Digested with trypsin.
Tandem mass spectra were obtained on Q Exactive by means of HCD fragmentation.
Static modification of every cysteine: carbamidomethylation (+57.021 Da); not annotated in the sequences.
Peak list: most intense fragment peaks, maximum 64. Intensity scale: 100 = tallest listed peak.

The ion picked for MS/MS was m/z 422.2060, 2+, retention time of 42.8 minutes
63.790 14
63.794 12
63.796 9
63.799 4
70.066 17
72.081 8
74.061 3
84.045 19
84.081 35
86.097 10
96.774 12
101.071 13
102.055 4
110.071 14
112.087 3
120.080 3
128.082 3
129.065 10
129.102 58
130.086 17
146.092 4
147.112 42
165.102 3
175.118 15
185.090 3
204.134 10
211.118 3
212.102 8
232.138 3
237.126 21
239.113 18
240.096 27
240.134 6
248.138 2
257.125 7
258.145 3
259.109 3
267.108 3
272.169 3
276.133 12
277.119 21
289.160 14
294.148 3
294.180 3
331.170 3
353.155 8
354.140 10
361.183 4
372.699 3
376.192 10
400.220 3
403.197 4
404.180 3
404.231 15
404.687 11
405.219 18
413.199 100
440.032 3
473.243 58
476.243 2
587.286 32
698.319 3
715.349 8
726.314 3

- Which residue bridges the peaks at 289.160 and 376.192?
  A residue mass of 87.032, that of serine (S), matches the observed gap of 87.032.

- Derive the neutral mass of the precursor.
  842.397 Da, calculated as (m/z − 1.00728) × 2.

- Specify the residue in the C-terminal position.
  R, arginine.

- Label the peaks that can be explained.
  [(70.066, "immonium P"), (84.045, "immonium Q-NH3"), (101.071, "a1"), (112.087, "immonium R-NH3"), (175.118, "y1"), (185.090, "int PS"), (212.102, "int NP"), (232.138, "y2"), (237.126, "y5(2+)"), (239.113, "b2-H2O"), (240.096, "b2-NH3"), (257.125, "b2"), (289.160, "y3"), (294.148, "y6(2+)"), (353.155, "b3-H2O"), (354.140, "b3-NH3"), (376.192, "y4"), (413.199, "precursor-H2O(2+)"), (473.243, "y5"), (587.286, "y6"), (698.319, "y7-NH3"), (715.349, "y7")]

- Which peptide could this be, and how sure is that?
    QQNPSGGR - confident

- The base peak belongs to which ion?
  The m/z 413.199 peak is precursor-H2O(2+), meaning the whole peptide after loss of water.

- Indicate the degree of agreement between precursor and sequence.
  The theoretical m/z is 422.2070, which gives an error of -2.4 ppm.

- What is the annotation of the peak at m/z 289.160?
  The ion y3 accounts for m/z 289.160: the last 3 residues (GGR), charge 1+.